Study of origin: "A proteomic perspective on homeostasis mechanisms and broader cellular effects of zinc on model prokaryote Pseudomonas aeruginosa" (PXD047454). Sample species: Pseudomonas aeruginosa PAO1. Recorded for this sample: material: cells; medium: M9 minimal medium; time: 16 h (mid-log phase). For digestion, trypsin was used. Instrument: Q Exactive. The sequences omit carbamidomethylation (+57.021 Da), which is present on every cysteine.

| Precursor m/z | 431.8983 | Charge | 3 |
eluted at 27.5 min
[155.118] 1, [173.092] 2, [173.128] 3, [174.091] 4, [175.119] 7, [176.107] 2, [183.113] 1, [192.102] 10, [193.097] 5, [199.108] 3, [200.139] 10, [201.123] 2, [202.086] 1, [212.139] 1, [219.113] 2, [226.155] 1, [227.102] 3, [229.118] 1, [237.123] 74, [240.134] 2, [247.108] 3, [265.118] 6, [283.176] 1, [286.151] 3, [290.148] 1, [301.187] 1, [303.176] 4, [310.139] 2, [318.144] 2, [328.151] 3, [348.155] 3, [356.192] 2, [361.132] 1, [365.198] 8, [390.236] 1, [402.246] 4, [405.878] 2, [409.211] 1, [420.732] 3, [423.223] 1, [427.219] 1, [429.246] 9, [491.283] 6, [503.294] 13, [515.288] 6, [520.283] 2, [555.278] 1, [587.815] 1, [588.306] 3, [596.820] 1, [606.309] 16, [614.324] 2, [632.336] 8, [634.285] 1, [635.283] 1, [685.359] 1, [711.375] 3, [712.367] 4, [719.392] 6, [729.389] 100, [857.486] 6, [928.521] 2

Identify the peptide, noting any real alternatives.
- TYTAKPETVQR, firm, 99%

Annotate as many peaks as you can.
175.119 = y1, 303.176 = y2, 402.246 = y3, 503.294 = y4, 632.336 = y5, 729.389 = y6, 365.198 = y6(2+), 857.486 = y7, 429.246 = y7(2+), 928.521 = y8, 515.288 = y9(2+), 596.820 = y10(2+), 265.118 = b2, 286.151 = y2-NH3, 614.324 = y5-H2O, 711.375 = y6-H2O, 712.367 = y6-NH3, 356.192 = y6-H2O(2+), 420.732 = y7-NH3(2+), 587.815 = y10-H2O(2+), 588.306 = y10-NH3(2+), 247.108 = b2-H2O, 348.155 = b3-H2O, 237.123 = a2, 173.092 = TA internal, 173.128 = TV-CO internal, 183.113 = TV-H2O internal, 199.108 = PE-CO internal, 200.139 = AK internal, 201.123 = TV internal, 226.155 = KP internal, 227.102 = PE internal, 283.176 = TAK-H2O internal, 301.187 = TAK internal, 310.139 = PET-H2O internal, 328.151 = PET internal, 427.219 = PETV internal, 555.278 = PETVQ internal

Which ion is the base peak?
m/z 729.389 is due to y6, that is, the last 6 residues (PETVQR), charge 1+.